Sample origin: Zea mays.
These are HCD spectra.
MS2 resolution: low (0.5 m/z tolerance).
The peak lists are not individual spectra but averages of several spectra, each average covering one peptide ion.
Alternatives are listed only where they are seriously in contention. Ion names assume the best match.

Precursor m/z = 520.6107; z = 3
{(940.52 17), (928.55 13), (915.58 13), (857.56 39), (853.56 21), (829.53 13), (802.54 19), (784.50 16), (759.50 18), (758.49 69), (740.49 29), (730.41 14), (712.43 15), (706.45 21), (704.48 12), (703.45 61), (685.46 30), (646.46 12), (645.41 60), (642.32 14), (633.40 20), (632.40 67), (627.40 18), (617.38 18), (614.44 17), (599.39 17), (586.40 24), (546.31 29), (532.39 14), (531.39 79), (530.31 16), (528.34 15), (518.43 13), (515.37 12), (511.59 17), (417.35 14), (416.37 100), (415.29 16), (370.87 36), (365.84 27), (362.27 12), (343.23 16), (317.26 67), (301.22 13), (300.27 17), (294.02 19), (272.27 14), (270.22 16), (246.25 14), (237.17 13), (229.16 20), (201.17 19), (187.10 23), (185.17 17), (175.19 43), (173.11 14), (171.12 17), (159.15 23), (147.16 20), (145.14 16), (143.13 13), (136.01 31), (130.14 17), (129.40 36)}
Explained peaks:
mz,ion
175.19,y1 +R
246.25,y2 +A
317.26,y3 +A
159.15,y3^2
416.37,y4 +V
531.39,y5 +D
632.40,y6 +T
703.45,y7 +A
802.54,y8 +V
915.58,y9 +L
145.14,b2 +SG
546.31,b5 +TYH
645.41,b6 +V
758.49,b7 +L
857.56,b8 +V
928.55,b9 +A
515.37,b10^2 +T
300.27,y3-17
614.44,y6-18
528.34,b5-18
627.40,b6-18
740.49,b7-18
370.87,b7-18^2
617.38,a6
136.01,imm Y
417.35,y4 13C
532.39,y5 13C
633.40,y6 13C
646.46,b6 13C
704.48,y7 13C
759.50,b7 13C
Possible peptides:
1. SGTYHVLVATDVAAR, 0.99
PTMs: none
Molecular formula: C68H110N20O22
Theoretical neutral mass: 1558.8104 Da
Matched intensity: 63%
Bonds covered: 11 of 14
Order not shown by the fragments: S1-G2, T3-H5